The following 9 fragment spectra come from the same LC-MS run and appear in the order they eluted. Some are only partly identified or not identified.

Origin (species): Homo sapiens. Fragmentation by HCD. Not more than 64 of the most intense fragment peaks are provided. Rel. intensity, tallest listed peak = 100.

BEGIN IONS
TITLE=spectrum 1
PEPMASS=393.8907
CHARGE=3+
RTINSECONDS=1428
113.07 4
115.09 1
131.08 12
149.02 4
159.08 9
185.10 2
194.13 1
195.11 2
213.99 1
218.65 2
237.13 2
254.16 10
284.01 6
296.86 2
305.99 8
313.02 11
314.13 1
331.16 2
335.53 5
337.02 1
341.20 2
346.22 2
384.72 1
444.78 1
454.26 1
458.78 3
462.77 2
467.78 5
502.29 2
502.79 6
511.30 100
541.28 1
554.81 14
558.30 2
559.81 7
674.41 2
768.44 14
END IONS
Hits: {"ASPRPLARPQS": "99%"}
Modified residues: none
Fragment assignments: 511.30 y9^2; 554.81 y10^2; 768.44 y7; 131.08 a2; 254.16 int PR; 159.08 b2; 502.79 y9-NH3^2; 341.20 y9^3; 502.29 y9-H2O^2; 558.30 y5; 462.77 y8^2; 331.16 y3; 454.26 y8-NH3^2; 314.13 y3-NH3; 384.72 y7^2; 541.28 y5-NH3

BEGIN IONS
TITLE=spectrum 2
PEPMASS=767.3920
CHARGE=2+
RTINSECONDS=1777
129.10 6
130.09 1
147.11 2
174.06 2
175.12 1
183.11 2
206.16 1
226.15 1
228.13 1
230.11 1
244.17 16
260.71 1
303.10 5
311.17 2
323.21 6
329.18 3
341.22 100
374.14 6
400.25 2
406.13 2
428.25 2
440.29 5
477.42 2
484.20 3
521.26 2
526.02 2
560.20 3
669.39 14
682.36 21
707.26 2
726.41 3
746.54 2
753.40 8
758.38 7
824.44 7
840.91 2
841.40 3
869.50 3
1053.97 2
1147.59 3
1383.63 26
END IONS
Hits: {"EEKDYTVTQVPPK": "99%"}
Modified residues: none
Fragment assignments: 341.22 y3; 244.17 y2; 669.39 y6; 129.10 y1-H2O; 323.21 y3-H2O; 440.29 y4; 329.18 int VTQ; 484.20 b4-H2O; 1147.59 y10; 311.17 int VTQ-H2O; 147.11 y1; 428.25 int VTQV; 226.15 y2-H2O; 130.09 y1-NH3; 230.11 int TQ; 228.13 int QV

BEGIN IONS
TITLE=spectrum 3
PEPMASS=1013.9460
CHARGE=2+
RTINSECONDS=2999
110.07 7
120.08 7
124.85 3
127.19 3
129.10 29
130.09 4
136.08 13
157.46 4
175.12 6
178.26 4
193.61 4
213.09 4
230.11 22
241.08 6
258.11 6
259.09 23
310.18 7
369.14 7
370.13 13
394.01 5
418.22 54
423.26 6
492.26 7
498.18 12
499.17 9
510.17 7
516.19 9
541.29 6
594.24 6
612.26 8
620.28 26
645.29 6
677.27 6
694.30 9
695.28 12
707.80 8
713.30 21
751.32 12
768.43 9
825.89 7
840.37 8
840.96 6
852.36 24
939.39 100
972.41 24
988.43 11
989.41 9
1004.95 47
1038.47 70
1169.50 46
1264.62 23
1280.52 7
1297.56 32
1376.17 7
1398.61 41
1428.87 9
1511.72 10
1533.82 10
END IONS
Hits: {"QEEELTQMVSTMSDGWR": "99%"}
Modified residues: none
Fragment assignments: 939.39 y8; 1038.47 y9; 418.22 y3; 1004.95 precursor-H2O^2; 1169.50 y10; 1398.61 y12; 1297.56 y11; 620.28 y5; 852.36 y7; 972.41 b8-NH3; 259.09 int EE; 230.11 a2; 713.30 b6-NH3; 370.13 b3-NH3; 751.32 y6; 498.18 b4-H2O; 1511.72 y13; 516.19 b4; 499.17 b4-NH3; 989.41 b8; 840.37 b7-H2O; 612.26 b5-NH3; 369.14 b3-H2O; 1280.52 y11-NH3; 175.12 y1; 258.11 b2; 241.08 b2-NH3

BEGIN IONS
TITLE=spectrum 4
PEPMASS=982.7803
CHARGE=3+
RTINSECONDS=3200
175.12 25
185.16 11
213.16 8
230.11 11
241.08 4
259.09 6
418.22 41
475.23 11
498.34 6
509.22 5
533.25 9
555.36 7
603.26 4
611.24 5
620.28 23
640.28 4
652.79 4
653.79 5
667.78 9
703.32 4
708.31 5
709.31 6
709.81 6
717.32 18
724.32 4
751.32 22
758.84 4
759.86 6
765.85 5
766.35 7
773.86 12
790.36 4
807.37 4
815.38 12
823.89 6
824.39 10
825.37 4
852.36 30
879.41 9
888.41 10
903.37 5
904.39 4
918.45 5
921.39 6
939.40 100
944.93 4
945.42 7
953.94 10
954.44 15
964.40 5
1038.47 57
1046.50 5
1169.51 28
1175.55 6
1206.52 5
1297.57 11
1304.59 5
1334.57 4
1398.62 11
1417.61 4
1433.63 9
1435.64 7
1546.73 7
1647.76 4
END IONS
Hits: {"VYRVLQ[Deamidated]C[Carbamidomethyl]QEEELTQMVSTMSDGWR": "45%", "VYRVLQC[Carbamidomethyl]Q[Deamidated]EEELTQMVSTMSDGWR": "40%", "VYRVLQC[Carbamidomethyl]QEEELTQMVSTMSDGWR at M+1": "5%"}
Fragment assignments under the best match: 939.40 y8; 1038.47 y9; 418.22 y3; 852.36 y7; 1169.51 y10; 175.12 y1; 620.28 y5; 751.32 y6; 230.11 int TQ; 1297.57 y11; 1398.62 y12; 185.16 int VL-CO; 533.25 y4; 213.16 int VL; 921.39 y8-H2O; 259.09 int EE; 241.08 int EE-H2O; 640.28 y11-H2O^2

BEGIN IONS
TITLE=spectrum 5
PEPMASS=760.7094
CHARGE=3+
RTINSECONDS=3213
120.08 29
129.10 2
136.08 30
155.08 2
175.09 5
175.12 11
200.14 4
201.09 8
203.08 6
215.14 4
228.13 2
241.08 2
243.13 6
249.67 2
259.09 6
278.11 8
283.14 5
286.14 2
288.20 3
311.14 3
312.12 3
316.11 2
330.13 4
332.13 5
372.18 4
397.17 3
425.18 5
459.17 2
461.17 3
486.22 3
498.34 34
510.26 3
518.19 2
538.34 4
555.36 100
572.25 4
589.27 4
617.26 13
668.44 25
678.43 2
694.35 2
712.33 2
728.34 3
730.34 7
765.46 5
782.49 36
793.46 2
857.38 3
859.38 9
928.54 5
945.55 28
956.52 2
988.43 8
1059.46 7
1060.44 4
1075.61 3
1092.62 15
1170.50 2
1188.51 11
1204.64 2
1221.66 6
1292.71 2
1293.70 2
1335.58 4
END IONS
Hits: {"MAEEGVLEEAEFYNIGPLIR": "99%"}
Modified residues: none
Fragment assignments: 555.36 y5; 782.49 y7; 498.34 y4; 136.08 imm. Y; 120.08 imm. F; 945.55 y8; 668.44 y6; 1092.62 y9; 617.26 b6; 1188.51 b11; 175.12 y1; 859.38 b8; 988.43 b9; 278.11 int YN; 201.09 int AE; 730.34 b7; 1059.46 b10; 1221.66 y10; 243.13 int LE; 203.08 b2; 259.09 int EE; 425.18 int FYN; 175.09 a2; 283.14 int FY-CO; 332.13 b3; 765.46 y7-NH3; 330.13 int AEE; 215.14 int LE-CO; 372.18 int LEE; 200.14 int NI-CO; 538.34 y5-NH3; 1335.58 b12; 589.27 a6; 312.12 int AEE-H2O; 461.17 b4; 288.20 y2; 311.14 int FY; 155.08 int GP; 286.14 int EGV; 241.08 int EE-H2O; 249.67 y4^2; 518.19 b5; 1170.50 b11-H2O; 1204.64 y10-NH3; 228.13 int NI; 1292.71 y11; 712.33 b7-H2O; 316.11 int EEG; 459.17 int EEAE

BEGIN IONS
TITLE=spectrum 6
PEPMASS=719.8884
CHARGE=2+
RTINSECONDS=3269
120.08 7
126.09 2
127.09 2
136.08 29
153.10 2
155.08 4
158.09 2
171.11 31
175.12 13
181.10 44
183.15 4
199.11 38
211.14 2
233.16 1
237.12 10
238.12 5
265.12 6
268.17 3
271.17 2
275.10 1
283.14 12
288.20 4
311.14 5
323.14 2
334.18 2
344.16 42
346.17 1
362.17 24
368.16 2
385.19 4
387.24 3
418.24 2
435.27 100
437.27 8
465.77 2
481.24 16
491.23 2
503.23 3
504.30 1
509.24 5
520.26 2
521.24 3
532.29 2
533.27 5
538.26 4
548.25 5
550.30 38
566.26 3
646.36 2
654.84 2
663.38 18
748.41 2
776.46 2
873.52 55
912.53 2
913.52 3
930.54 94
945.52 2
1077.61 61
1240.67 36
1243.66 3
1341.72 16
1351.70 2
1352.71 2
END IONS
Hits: {"PTYFGPILN[Deamidated]FLR": "99%"}
Modified residues: deamidation on N9
Fragment assignments: 435.27 y3; 930.54 y8; 1077.61 y9; 873.52 y7; 181.10 b2-H2O; 344.16 b3-H2O; 550.30 y4; 199.11 b2; 1240.67 y10; 171.11 a2; 136.08 imm. Y; 362.17 b3; 663.38 y5; 1341.72 y11; 481.24 a4; 175.12 y1; 283.14 int YF-CO; 237.12 int TY-CO; 437.27 y7^2; 120.08 imm. F; 265.12 int TY; 509.24 b4; 548.25 b5-H2O; 533.27 y4-NH3; 311.14 int YF; 183.15 int PI-CO; 288.20 y2; 155.08 int GP; 538.26 a5; 913.52 y8-NH3; 566.26 b5; 268.17 int GPI; 368.16 int YFG; 127.09 int GP-CO; 646.36 y5-NH3; 158.09 y1-NH3; 465.77 y8^2; 532.29 y4-H2O; 491.23 b4-H2O; 211.14 int PI; 271.17 y2-NH3; 418.24 y3-NH3; 334.18 a3

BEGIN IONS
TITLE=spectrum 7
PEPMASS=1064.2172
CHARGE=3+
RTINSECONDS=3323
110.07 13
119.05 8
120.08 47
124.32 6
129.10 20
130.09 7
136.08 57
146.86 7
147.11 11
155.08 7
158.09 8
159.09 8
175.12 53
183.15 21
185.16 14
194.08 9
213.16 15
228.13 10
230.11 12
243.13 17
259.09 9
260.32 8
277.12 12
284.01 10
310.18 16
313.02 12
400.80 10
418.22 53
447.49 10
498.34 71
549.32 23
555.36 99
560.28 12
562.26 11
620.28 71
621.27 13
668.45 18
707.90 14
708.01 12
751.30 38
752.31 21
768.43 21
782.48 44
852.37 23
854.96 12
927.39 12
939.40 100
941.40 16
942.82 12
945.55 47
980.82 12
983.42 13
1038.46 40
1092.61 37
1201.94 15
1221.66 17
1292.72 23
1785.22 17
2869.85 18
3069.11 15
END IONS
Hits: {"[Acetyl]-GKLVLDKDMAEEGVLEEAEFYNIGPLIR": "90%"}
Modified residues: acetylation on the N-terminus
Fragment assignments: 555.36 y5; 498.34 y4; 136.08 imm. Y; 175.12 y1; 120.08 imm. F; 945.55 y8; 782.48 y7; 1092.61 y9; 668.45 y6; 1221.66 y10; 228.13 b2; 158.09 y1-NH3

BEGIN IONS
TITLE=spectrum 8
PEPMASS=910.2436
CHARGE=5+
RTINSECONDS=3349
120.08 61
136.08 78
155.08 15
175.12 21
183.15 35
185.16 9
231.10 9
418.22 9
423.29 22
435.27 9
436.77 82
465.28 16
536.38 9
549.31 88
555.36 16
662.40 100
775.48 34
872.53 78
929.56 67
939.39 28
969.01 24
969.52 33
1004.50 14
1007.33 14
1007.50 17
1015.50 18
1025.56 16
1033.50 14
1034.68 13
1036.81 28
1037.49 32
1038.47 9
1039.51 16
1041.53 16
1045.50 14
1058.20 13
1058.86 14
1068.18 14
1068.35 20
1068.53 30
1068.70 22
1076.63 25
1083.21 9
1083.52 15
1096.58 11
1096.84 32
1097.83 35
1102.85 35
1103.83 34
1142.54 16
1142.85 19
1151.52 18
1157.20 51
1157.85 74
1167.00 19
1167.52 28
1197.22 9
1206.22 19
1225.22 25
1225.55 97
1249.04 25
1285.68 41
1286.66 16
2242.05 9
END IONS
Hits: {"[Acetyl]-FLSRLC[Carbamidomethyl]QGEELQSDRDETGAYLIDRDPTYFGPILNFLR": "90%"}
Modified residues: acetylation on the N-terminus and carbamidomethylation on C6
Fragment assignments: 662.40 y5; 549.31 y4; 436.77 y7^2; 136.08 imm. Y; 872.53 y7; 929.56 y8; 120.08 imm. F; 775.48 y6; 969.52 y16^2 isotope; 1037.49 b26^3; 1076.63 y9; 969.01 y16^2; 175.12 y1; 1015.50 y26^3; 465.28 y8^2; 1025.56 y17^2; 155.08 int GP; 1004.50 b8; 1058.20 y27^3; 231.10 int ET; 435.27 y3

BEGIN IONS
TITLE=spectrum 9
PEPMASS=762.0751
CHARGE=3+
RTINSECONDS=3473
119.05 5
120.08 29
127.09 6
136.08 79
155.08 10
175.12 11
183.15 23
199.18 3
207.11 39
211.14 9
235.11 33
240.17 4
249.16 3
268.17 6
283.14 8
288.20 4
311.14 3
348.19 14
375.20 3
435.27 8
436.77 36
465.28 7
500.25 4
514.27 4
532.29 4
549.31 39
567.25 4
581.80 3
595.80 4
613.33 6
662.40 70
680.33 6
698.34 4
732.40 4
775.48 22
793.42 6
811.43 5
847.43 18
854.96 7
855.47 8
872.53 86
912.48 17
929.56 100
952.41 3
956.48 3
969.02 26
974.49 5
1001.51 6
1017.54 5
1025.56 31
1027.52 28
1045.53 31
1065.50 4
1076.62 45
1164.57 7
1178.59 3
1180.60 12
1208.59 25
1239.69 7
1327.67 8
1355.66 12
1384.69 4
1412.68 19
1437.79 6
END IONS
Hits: {"AYLIDRDPTYFGPILNFLR": "99%"}
Modified residues: none
Fragment assignments: 929.56 y8; 872.53 y7; 136.08 imm. Y; 662.40 y5; 1076.62 y9; 207.11 a2; 549.31 y4; 436.77 y7^2; 235.11 b2; 1025.56 y17^2; 1045.53 b9; 120.08 imm. F; 1027.52 b9-H2O; 969.02 y16^2; 1208.59 b10; 183.15 int PI-CO; 775.48 y6; 1412.68 b12; 847.43 b7; 912.48 y15^2; 348.19 b3; 1180.60 a10; 1355.66 b11; 175.12 y1; 155.08 int GP; 211.14 int PI; 435.27 y3; 855.47 y14^2 isotope; 283.14 int YF-CO; 1327.67 a11; 1239.69 y10; 465.28 y8^2; 854.96 y14^2; 268.17 int GPI; 127.09 int GP-CO; 1437.79 y12; 1017.54 a9; 514.27 b9-H2O^2; 1384.69 a12; 595.80 b10-H2O^2; 532.29 y4-NH3; 500.25 int IDRD; 288.20 y2; 732.40 b6; 311.14 int YF; 375.20 int LNF